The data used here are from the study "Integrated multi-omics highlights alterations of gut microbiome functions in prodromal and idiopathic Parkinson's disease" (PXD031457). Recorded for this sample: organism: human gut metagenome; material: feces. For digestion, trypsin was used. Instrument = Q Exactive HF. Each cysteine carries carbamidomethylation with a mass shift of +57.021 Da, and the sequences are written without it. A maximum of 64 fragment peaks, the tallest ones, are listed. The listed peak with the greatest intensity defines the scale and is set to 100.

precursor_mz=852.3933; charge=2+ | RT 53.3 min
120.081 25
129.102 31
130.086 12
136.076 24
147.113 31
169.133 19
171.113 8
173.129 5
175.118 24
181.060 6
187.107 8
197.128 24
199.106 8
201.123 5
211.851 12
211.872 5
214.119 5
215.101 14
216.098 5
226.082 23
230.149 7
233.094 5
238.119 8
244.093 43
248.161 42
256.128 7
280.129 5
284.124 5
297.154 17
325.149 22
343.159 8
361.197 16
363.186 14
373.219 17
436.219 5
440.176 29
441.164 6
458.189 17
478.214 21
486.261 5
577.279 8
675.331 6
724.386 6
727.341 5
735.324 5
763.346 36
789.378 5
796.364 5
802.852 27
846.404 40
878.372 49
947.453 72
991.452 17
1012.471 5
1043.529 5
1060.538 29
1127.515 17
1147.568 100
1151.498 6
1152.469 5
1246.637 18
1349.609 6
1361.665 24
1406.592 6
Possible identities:
1) VPTGPTCLN(deam)GEVDDTK - very high
Chemical formula: C70H114N18O29S; Calculated mass: 1702.7720 Da; Bond coverage: 13 of 15; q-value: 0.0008; Order not fixed by the main ion series: P5-T6, G10-E11
Fragment matches:
129.102  y1-H2O+
130.086  y1-NH3+
147.113  y1+
169.133  a2+
197.128  b2+
230.149  y2-H2O+
238.119  internal-PTG-H2O
248.161  y2+
256.128  internal-PTG
363.186  y3+
478.214  y4+
577.279  y5+
763.346  y7+
802.852  y15++
878.372  y8+
991.452  y9+
1127.515  b11+
1151.498  y10+
1349.609  y12+
1406.592  y13+